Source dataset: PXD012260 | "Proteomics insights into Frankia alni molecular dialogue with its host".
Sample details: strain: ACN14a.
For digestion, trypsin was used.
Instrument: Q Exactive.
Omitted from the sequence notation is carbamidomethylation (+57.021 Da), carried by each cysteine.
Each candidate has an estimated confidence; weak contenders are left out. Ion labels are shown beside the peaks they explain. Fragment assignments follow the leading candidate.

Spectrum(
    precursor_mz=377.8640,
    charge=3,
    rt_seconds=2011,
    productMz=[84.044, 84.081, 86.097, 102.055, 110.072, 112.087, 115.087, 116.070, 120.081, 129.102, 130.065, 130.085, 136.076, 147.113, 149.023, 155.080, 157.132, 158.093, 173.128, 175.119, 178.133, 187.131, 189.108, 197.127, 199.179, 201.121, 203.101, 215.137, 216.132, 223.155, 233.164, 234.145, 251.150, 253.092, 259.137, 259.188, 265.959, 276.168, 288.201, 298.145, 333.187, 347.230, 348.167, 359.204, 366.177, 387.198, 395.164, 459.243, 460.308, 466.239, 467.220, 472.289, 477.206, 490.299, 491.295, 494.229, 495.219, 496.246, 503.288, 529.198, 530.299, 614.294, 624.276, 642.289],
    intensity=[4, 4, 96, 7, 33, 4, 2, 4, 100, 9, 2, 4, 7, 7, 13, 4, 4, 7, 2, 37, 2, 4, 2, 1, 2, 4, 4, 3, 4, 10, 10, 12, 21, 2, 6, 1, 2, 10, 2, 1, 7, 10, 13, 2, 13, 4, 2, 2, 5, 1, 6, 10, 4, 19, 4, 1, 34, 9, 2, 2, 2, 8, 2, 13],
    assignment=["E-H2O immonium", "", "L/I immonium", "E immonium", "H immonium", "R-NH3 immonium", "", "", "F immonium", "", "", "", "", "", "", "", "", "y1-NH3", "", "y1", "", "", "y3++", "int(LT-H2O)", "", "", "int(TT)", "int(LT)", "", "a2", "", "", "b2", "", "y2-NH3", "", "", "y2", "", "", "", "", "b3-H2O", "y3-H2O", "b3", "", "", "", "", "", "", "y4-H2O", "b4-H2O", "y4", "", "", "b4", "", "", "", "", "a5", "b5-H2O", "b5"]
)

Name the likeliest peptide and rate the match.
HLDEFLTTR
Estimated confidence: 99%
Not ruled out: none

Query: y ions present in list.
y1, y2, y3 and y4.

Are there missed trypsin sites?
No, none.

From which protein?
Aminotransferase (FRAAL0507, Q0RTB9), residues 245 to 253.

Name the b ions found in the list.
b2, b3, b4 and b5.